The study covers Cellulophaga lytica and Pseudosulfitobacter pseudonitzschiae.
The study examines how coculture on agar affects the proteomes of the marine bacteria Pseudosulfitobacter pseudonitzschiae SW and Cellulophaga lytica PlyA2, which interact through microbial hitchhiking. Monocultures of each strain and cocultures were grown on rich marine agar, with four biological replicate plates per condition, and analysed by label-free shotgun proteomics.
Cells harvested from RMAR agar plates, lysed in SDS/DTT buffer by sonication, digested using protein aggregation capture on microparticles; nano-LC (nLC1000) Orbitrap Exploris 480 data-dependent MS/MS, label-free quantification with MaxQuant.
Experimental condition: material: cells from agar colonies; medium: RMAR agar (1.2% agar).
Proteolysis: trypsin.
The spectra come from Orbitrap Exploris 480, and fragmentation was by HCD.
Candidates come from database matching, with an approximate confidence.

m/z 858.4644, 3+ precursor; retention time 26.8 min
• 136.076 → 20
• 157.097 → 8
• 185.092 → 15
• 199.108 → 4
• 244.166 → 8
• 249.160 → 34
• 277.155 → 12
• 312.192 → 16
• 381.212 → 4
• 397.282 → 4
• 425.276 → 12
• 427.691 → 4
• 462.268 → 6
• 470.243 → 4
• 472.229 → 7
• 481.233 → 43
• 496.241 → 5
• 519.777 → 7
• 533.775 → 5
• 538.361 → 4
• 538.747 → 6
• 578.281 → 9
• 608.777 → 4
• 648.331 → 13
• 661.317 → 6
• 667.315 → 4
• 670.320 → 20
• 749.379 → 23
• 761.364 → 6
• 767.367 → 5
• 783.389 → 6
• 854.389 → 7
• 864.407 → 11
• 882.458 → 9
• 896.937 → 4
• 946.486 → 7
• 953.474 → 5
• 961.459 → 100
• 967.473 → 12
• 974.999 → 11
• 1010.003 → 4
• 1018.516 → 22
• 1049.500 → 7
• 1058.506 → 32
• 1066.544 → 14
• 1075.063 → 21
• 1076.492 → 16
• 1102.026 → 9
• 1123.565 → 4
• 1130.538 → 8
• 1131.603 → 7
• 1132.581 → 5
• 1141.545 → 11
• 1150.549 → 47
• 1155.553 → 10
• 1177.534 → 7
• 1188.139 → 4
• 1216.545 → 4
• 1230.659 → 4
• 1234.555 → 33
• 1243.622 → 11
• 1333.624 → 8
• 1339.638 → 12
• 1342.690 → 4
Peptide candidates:
* TPLIISGPVPEGDRHEFNELKPK [0.90]
Modified residues: none
Calculated monoisotopic mass: 2572.3649 Da
Mass error: +2.5 ppm
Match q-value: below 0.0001
From protein: Protein translocase subunit SecA (secA, F0RFD6)
Residues: 312-334
Organism: Cellulophaga lytica
Measured neutral mass: 2572.371 Da
Matched peaks: 244.166 -> y2+ | 946.486 -> y16++ | 974.999 -> y17++ | 1018.516 -> y18++ | 1075.063 -> y19++ | 1131.603 -> y20++ | 1188.139 -> y21++ | 199.108 -> b2+ | 312.192 -> b3+ | 425.276 -> b4+ | 538.361 -> b5+ | 1010.003 -> y18-NH3++ | 1066.544 -> y19-NH3++ | 397.282 -> a4+
Looks chimeric with: YLPSPVDKDDIVGTDPDTGESVTR (3+, m/z 859.42): 277.155 -> b2+ | 462.268 -> y4+ | 648.331 -> y6+ | 749.379 -> y7+ | 864.407 -> y8+ | 961.459 -> y9+ | 1076.492 -> y10+ | 1130.538 -> b10+ | 1177.534 -> y11+ | 1234.555 -> y12+ | 1243.622 -> b11+ | 1333.624 -> y13+ | 1342.690 -> b12+